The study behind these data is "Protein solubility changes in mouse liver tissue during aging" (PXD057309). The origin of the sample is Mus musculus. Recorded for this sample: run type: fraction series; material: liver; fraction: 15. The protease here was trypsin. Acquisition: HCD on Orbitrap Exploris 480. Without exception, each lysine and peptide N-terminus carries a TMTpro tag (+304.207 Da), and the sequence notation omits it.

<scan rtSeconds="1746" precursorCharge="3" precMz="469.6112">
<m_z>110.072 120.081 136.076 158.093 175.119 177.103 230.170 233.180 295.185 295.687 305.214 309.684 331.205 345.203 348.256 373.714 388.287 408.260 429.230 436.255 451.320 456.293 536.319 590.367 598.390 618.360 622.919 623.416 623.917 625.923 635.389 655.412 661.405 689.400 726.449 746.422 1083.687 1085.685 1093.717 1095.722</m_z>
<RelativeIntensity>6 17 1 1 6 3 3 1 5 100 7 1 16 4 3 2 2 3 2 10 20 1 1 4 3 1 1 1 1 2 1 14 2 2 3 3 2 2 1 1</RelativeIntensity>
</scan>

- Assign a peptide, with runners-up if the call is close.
  ERAGATVSRR, very likely, 90%

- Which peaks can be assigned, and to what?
  295.687 → b2++
331.205 → b3++
305.214 → whole tag
175.119 → y1+
345.203 → y6++
590.367 → b2+
746.422 → y7+
373.714 → y7++
689.400 → y6+
661.405 → b3+
309.684 → y5++
618.360 → y5+
158.093 → y1-NH3+

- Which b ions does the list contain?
  b2 and b3.

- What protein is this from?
  GRAM domain-containing protein 4 (Gramd4, Q8CB44), residues 459 to 468.

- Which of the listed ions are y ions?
  y1, y5, y6 and y7.

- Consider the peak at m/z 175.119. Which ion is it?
  The peak at m/z 175.119 belongs to y1+, i.e. the last residue (R), charge 1+.